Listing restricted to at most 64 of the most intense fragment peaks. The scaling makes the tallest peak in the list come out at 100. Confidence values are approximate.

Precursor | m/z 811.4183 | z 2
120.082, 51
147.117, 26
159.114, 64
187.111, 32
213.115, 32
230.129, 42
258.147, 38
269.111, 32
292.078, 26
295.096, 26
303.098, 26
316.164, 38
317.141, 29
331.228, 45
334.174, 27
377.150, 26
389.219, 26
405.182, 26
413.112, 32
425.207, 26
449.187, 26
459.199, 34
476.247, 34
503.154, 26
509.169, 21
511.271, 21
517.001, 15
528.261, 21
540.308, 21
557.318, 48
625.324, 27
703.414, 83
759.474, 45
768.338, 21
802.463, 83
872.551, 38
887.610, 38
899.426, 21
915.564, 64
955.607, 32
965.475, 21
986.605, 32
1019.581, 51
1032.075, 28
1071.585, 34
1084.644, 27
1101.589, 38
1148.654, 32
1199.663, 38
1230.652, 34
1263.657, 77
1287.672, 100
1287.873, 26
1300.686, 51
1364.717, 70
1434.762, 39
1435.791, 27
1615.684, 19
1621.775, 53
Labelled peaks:
331.228	y3 +ALK
759.474	y7
872.551	y8 +L
1019.581	y9 +M[+15.9949]
1148.654	y10 +E
1263.657	y11 +D
1364.717	y12 +T
258.147	b3 +SGI
1199.663	y11-CH4SO
Best match: SGITDEM[+15.9949]LDSLIALK (strong)
Modified residues: oxidation on M7; Monoisotopic mass: 1620.8280 Da; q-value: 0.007

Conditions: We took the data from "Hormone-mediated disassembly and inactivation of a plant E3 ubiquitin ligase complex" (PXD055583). This one is from Arabidopsis thaliana. The protein sample was treated with trypsin for digestion. The instrument in this experiment was TripleTOF 5600.